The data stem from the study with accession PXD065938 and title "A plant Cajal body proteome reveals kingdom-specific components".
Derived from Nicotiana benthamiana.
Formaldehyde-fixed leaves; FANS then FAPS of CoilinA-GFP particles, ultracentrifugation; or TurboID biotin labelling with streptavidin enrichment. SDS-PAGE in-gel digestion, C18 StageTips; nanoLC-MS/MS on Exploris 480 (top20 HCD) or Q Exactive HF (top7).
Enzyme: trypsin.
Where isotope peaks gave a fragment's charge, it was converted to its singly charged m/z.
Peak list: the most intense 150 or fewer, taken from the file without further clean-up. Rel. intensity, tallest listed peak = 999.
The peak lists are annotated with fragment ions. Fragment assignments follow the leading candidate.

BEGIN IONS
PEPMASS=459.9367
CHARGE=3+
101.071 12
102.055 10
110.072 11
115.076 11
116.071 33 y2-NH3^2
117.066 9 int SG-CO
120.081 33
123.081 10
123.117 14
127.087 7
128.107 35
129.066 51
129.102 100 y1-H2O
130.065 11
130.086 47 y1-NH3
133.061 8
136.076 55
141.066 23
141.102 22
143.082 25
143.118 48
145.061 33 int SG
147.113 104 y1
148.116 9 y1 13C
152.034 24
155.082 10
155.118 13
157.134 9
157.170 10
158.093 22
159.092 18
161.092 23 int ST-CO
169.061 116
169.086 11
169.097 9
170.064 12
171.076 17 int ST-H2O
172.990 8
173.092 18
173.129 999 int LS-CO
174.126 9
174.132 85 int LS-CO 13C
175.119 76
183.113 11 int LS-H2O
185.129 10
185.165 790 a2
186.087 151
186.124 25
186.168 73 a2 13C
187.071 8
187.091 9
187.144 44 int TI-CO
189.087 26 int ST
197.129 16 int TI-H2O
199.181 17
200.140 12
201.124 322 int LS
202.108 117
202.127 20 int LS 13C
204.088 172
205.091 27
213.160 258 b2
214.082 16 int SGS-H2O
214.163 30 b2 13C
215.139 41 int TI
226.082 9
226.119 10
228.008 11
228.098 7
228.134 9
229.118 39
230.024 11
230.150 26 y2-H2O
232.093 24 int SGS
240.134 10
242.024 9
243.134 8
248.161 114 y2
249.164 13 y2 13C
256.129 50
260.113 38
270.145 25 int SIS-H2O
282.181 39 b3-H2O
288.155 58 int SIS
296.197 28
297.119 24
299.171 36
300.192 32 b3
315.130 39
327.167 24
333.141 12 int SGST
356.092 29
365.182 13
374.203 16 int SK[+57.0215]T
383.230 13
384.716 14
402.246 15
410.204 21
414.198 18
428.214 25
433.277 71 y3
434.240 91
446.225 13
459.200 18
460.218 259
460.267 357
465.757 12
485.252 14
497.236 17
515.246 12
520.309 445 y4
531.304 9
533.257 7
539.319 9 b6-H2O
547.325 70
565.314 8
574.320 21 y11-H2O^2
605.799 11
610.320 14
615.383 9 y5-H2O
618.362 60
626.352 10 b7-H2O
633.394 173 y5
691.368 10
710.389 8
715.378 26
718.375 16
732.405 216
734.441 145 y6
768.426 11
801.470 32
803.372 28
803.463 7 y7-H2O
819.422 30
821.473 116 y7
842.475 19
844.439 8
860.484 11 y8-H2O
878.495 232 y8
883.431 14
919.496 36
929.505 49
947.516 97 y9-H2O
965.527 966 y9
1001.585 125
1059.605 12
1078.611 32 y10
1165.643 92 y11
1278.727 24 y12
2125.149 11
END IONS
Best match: VLSISGSTISK[+57.0215]TK (0.90)
Formula: C59H108N16O21
Calculated mass: 1376.7875 Da
Bond coverage: 12 of 12